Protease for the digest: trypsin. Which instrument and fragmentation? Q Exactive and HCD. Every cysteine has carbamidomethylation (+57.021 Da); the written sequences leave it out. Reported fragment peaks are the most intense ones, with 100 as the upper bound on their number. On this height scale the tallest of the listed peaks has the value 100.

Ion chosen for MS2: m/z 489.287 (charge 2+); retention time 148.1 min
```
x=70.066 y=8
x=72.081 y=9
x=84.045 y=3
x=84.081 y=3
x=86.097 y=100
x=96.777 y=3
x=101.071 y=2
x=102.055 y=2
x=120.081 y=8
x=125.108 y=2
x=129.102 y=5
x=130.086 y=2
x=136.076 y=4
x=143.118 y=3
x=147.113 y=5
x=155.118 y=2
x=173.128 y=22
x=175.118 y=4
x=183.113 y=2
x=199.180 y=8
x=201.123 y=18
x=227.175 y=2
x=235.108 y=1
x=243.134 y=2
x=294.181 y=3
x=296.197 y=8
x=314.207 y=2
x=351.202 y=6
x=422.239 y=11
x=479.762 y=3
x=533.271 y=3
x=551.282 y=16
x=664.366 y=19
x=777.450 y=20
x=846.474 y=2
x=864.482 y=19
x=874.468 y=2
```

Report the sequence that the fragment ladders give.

Neutral precursor mass: 976.559 Da, from m/z 489.287 at charge 2+.

y series from the C-terminal end, starting value H2O + H+ (19.018):
y1 147.113: +128.095 = K
y2 294.181: +147.068 = F
y3 351.202: +57.021 = G
y4 422.239: +71.037 = A
y5 551.282: +129.043 = E
y6 664.366: +113.084 = L/I
y7 777.450: +113.084 = L/I
y8 864.482: +87.032 = S
Last y -> MH+ (whole peptide): 113.08 = L/I

b series (read from the N-terminus; start 1.007, a proton):
b2 201.123: +200.116 = a gap that could be L/I + S, or T + V
b3 314.207: +113.084 = L/I

LSLIEAGFK matches; calculated mass 976.559 Da. Note that the steps do not separate L from I.

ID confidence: firm
Peak identities: 147.113 (y1) | 294.181 (y2) | 351.202 (y3) | 422.239 (y4) | 551.282 (y5) | 664.366 (y6) | 777.450 (y7) | 864.482 (y8) | 201.123 (b2) | 314.207 (b3) | 129.102 (y1-H2O) | 130.086 (y1-NH3) | 533.271 (y5-H2O) | 846.474 (y8-H2O) | 183.113 (b2-H2O) | 296.197 (b3-H2O) | 173.128 (a2) | 199.180 (internal-LI-CO) | 227.175 (internal-LI) | 243.134 (internal-IE) | 84.045 (immonium E-H2O) | 84.081 (immonium K-NH3) | 86.097 (immonium L/I) | 102.055 (immonium E) | 120.081 (immonium F)